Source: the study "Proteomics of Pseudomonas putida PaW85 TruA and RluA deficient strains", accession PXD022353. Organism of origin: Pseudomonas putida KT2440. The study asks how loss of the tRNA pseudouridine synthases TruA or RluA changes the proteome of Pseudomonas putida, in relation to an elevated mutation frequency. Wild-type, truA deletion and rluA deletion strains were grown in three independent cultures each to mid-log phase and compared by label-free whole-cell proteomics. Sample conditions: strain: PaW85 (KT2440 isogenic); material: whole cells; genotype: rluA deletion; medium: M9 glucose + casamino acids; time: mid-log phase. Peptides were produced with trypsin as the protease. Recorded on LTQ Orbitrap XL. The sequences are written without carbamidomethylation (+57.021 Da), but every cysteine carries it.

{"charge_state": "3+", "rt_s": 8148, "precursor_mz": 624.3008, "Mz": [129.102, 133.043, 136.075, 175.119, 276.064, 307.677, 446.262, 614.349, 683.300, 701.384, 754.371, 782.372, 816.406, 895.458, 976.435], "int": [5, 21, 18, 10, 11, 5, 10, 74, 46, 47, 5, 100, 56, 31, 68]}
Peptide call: KDFEYVICDSPAGIEK
Posterior probability: 0.90
Chemical formula: C83H127N19O28S | Error: -0.7 ppm | Bonds covered: 7 of 15 | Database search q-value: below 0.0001 | Order not shown by the fragments: K1-Y5, P11-A12, G13-K16
Ion assignments:
129.102 y1-H2O
133.043 C(cam) immonium
136.075 Y immonium
276.064 internal CD
307.677 y6(2+)
446.262 y4
614.349 y6
683.300 b5
701.384 y7
754.371 a6
782.372 b6
816.406 y8
895.458 b7
976.435 y9